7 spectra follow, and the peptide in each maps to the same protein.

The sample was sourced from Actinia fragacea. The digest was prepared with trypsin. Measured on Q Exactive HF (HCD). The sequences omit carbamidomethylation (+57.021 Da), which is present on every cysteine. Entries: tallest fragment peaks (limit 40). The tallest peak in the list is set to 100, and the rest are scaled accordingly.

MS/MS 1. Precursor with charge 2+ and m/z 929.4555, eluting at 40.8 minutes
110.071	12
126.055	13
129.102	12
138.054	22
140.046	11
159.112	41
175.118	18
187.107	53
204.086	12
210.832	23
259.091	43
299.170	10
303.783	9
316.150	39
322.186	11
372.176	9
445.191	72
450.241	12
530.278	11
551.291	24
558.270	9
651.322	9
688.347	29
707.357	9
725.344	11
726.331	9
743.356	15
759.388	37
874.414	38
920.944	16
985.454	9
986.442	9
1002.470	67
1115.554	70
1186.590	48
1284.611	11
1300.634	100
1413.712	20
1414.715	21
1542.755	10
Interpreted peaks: 110.07 (Imm-H); 159.11 (a2); 175.12 (y1); 187.11 (b2); 259.09 (internal-EE); 299.17 (internal-INA); 316.15 (b3); 322.19 (y2); 372.18 (internal-EEI); 445.19 (b4); 450.24 (y3); 530.28 (a5); 551.29 (y4); 558.27 (b5); 688.35 (y5); 707.36 (y12++); 725.34 (b7-H2O); 726.33 (b7-NH3); 743.36 (b7); 759.39 (y6); 874.41 (y7); 920.94 (p-NH3++); 1002.47 (y8); 1115.55 (y9); 1186.59 (y10); 1300.63 (y11); 1413.71 (y12); 1414.72 (y12 isotope); 1542.76 (y13)
Call: SVEEINALQDAHTQFR - 99%

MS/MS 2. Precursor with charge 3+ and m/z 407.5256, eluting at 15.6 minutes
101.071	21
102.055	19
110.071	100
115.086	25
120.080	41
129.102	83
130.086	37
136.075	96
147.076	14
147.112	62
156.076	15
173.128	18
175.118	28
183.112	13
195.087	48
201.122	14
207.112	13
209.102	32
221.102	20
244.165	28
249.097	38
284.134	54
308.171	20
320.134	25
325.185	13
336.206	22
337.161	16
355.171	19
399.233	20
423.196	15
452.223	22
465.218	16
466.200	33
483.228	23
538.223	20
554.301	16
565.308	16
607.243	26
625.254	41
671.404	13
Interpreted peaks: 101.07 (Imm-Q); 110.07 (Imm-H); 147.08 (y1); 195.09 (b2); 284.13 (y2); 308.17 (b3); 337.16 (y3-H2O); 355.17 (y3); 423.20 (b4); 465.22 (y4-H2O); 466.20 (y4-NH3); 483.23 (y4); 538.22 (b5); 607.24 (b6-H2O); 625.25 (b6)
Call: GHLDDSLQAHQ - 99%

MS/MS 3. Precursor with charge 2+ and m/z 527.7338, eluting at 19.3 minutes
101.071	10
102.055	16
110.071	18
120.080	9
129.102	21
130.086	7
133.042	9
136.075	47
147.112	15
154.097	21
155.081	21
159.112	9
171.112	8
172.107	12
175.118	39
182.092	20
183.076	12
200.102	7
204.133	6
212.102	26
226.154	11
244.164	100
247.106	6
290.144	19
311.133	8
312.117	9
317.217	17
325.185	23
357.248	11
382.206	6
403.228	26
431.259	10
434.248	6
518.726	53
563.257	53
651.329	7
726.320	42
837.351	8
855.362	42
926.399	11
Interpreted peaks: 101.07 (a1); 102.06 (Imm-E); 133.04 (Imm-C(cam)); 136.08 (Imm-Y); 172.11 (a2); 175.12 (y1); 182.09 (b2-H2O); 183.08 (b2-NH3); 200.10 (b2); 290.14 (y2); 311.13 (b3-H2O); 312.12 (b3-NH3); 403.23 (y3); 518.73 (p-H2O++); 563.26 (y4); 726.32 (y5); 837.35 (y6-H2O); 855.36 (y6); 926.40 (y7)
Call: QAEYCIDR - 99%

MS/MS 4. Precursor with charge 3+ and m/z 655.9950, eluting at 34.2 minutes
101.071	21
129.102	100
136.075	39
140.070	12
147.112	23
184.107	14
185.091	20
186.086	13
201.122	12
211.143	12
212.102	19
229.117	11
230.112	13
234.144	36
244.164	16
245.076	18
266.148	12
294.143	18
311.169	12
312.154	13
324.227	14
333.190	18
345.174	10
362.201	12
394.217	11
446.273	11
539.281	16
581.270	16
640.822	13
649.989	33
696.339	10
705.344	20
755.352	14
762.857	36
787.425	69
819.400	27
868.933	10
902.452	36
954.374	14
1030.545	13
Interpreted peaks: 101.07 (a1); 129.10 (y1-H2O); 136.08 (Imm-Y); 147.11 (y1); 201.12 (internal-TV); 212.10 (b2-H2O); 229.12 (internal-LD); 230.11 (b2); 234.14 (y2); 245.08 (internal-DE); 311.17 (b3-H2O); 312.15 (b3-NH3); 345.17 (y3-NH3); 362.20 (y3); 394.22 (y7++); 539.28 (b5-H2O); 581.27 (b10-H2O++); 640.82 (y11++); 649.99 (p-H2O+++); 696.34 (y12-H2O++); 705.34 (y12++); 755.35 (b7-H2O); 762.86 (y13++); 787.43 (y7); 819.40 (y14++); 868.93 (y15++); 902.45 (y8); 1030.55 (y9)
Call: QTVLDESYKDPTNLQSK - 99%

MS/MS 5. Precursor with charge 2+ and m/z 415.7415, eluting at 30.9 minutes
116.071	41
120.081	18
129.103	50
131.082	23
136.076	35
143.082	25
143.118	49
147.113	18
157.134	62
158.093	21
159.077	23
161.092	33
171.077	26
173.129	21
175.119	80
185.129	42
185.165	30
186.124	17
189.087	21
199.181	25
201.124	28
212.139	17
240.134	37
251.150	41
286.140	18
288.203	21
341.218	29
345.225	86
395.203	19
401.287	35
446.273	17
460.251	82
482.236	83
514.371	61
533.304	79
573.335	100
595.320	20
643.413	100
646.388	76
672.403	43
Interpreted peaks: 131.08 (a2); 158.09 (y1-NH3); 159.08 (b2); 175.12 (y1); 240.13 (b3-H2O); 286.14 (internal-IDG); 288.20 (y2); 345.23 (y3); 460.25 (y4); 573.34 (y5); 672.40 (y6)
Call: GTVIDGLR - 99%

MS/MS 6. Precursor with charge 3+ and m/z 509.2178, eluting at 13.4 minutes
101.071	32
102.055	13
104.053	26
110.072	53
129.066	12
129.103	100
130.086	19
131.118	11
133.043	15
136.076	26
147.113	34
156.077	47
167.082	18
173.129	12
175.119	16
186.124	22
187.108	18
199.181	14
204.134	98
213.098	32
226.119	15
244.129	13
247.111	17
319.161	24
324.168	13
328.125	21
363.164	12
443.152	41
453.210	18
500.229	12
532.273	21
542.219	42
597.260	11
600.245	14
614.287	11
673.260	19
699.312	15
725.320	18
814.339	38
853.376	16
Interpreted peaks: 101.07 (Imm-Q); 102.06 (Imm-E); 104.05 (Imm-M); 110.07 (Imm-H); 156.08 (y1); 187.11 (b2); 213.10 (y2); 324.17 (b3); 328.13 (y3); 363.16 (b7++); 443.15 (y4); 453.21 (b4); 542.22 (y5); 597.26 (b6); 673.26 (y6); 725.32 (b7); 853.38 (b8)
Call: SVHESGQQMVDDGH - 99%

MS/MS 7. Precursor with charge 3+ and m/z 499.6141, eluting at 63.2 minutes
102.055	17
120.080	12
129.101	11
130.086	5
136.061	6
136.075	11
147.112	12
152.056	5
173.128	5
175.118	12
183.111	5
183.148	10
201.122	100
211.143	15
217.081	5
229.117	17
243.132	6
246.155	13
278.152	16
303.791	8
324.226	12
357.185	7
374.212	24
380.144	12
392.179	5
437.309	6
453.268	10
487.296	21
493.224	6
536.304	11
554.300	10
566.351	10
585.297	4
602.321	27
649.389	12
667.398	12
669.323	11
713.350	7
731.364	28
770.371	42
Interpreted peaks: 102.06 (Imm-E); 175.12 (y1); 183.15 (a2); 211.14 (b2); 246.16 (y2); 324.23 (b3); 357.19 (y3-NH3); 374.21 (y3); 437.31 (b4); 453.27 (internal-PILE); 487.30 (y4); 566.35 (b5); 585.30 (y5-NH3); 602.32 (y5); 649.39 (b6-H2O); 667.40 (b6); 713.35 (y6-H2O); 731.36 (y6)
Call: IPILETVEDIQAR - 99%

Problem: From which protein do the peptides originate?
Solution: Spectrin alpha chain, non-erythrocytic 1-like (LOC116308157, A0A6P8J9G7, Actinia tenebrosa).